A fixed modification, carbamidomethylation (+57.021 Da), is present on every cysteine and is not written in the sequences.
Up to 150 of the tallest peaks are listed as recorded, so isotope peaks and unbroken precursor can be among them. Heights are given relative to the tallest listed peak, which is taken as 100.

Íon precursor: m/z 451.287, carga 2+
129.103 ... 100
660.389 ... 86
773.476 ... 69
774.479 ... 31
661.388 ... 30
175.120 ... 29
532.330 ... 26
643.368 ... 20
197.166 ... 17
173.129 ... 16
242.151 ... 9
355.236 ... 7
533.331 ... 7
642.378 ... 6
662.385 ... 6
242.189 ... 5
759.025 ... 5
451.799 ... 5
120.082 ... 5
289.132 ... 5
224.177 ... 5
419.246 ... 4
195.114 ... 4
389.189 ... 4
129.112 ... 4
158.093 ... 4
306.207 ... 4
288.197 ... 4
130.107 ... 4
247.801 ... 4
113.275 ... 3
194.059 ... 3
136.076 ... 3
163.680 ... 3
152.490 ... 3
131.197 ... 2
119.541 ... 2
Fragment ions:
- y1, 175.120
- y3, 419.246
- y4, 532.330
- y5, 660.389
- y6, 773.476
- b2, 242.189
- y1-17, 158.093
- y2-17, 289.132
- y5-17, 643.368
- b2-18, 224.177
- internal LQ, 242.151
- internal LQL, 355.236
- y4 iso1, 533.331
- y5 iso1, 661.388
- y5 iso2, 662.385
- y6 iso1, 774.479
Match: KLQLLMR
Chance of being right: 80%
Also possible: KLQLMLR [15%]
Different peptides fit this precursor.

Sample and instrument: This one is from Homo sapiens. The protease used was trypsin. Fragmentation method: HCD.